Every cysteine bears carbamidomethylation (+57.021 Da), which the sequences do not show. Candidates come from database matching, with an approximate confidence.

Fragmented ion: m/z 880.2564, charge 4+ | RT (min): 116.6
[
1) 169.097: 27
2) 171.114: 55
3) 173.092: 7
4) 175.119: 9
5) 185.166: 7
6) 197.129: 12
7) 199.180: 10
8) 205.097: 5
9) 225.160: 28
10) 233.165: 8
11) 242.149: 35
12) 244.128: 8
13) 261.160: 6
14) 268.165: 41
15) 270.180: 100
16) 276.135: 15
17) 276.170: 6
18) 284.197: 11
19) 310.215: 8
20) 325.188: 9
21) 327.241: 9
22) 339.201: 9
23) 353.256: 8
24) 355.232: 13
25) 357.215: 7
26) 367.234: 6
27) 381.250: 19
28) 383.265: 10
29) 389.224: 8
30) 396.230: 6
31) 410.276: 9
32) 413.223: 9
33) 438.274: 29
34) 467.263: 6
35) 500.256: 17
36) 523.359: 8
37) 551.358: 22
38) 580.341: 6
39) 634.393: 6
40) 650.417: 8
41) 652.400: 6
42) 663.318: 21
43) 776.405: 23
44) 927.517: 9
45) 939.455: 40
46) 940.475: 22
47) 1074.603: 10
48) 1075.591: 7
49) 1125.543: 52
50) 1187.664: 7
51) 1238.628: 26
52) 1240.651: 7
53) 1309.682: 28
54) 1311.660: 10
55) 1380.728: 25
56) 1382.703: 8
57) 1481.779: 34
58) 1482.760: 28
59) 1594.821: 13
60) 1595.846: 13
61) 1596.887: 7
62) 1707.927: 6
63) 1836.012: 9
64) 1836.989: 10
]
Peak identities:
169.097: internal-PA
171.114: b2+
173.092: internal-TA
175.119: y1+
205.097: internal-FG
233.165: internal-FL-CO
242.149: internal-IGA
244.128: internal-TAA
261.160: internal-FL
268.165: internal-PAV
270.180: b3+
276.135: internal-FGA
276.170: y2+
284.197: internal-AVL
310.215: internal-VLP
355.232: internal-LIGA
357.215: internal-LTAA
381.250: internal-VLPA
383.265: b4+
413.223: y3+
438.274: internal-PAVLG
500.256: y4+
523.359: a6+
551.358: b6+
650.417: b7+
663.318: y5+
776.405: y6+
939.455: y7+
1125.543: y8+
1238.628: y9+
1309.682: y10+
1380.728: y11+
1481.779: y12+
1594.821: y13+
1707.927: y14+
1836.012: y16+
Match: GLVLPAVLGITFGAFLIGALLTAALWYIYSHTR - near certain
Mass error: +1.8 ppm
Explained intensity: 73%
Cleavages seen: 20 of 32
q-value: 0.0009
Order not shown by the fragments: G1-L2, P5-A6, L8-I17, G18-A19

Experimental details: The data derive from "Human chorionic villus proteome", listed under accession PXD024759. Species sampled: Homo sapiens. Conditions of this sample: material: chorionic villus. Enzyme: trypsin. Instrument = Q Exactive.